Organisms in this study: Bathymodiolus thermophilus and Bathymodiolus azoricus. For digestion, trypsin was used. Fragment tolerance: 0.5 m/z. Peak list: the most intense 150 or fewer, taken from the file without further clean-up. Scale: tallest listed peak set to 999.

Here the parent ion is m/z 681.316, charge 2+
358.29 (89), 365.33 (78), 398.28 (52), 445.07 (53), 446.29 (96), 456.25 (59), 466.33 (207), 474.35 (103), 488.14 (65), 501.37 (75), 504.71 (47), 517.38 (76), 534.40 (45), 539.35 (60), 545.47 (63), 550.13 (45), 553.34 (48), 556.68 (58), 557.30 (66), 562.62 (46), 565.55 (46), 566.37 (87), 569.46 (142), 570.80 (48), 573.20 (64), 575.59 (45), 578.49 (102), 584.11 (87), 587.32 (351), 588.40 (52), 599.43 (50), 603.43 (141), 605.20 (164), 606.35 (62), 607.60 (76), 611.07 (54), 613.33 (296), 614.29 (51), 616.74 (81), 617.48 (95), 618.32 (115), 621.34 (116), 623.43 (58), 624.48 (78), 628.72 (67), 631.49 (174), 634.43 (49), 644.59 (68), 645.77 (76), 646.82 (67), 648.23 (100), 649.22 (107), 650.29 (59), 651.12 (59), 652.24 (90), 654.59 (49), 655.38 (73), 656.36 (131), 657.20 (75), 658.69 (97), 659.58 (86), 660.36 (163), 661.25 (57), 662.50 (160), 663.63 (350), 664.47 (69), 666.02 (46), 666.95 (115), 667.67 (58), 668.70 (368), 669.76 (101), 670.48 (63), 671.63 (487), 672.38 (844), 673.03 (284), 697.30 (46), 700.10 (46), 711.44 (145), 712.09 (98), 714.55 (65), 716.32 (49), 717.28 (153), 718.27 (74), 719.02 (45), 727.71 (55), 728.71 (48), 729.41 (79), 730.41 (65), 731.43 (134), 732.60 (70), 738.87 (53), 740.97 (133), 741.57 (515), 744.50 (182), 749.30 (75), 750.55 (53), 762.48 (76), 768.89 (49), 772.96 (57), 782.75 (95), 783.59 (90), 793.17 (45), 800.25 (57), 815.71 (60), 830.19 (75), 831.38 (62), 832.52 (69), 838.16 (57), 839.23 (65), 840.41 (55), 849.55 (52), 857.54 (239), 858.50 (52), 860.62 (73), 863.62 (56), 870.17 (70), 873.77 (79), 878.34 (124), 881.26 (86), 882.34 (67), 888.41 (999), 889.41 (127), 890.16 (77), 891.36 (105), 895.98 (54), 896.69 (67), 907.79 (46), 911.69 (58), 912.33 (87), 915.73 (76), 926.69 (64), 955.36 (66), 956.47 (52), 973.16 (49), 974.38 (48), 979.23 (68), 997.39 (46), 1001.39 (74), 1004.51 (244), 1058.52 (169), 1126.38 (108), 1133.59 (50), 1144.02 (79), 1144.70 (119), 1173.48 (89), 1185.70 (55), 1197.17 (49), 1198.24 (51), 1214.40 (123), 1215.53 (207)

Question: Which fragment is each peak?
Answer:
mz,ion
446.29,a5
456.25,b5-H2O
466.33,y4
474.35,b5
587.32,y11^2+
613.33,y5
614.29,y5 M+1
621.34,b6
672.38,precursor-H2O^2+
741.57,y7
749.30,b8
878.34,b9-H2O
888.41,y8
889.41,y8 M+1
997.39,b10
1058.52,y10
1126.38,b11-H2O
1173.48,y11
1215.53,b12

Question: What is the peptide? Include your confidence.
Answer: GMDGIM[Oxidation]GAFTFAK
How sure: 99%
Next best: none in contention

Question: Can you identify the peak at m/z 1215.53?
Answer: For m/z 1215.53, the assignment is b12: the first 12 residues (GMDGIMGAFTFA), charge 1+.

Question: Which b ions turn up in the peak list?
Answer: b5, b6, b8, b10 and b12.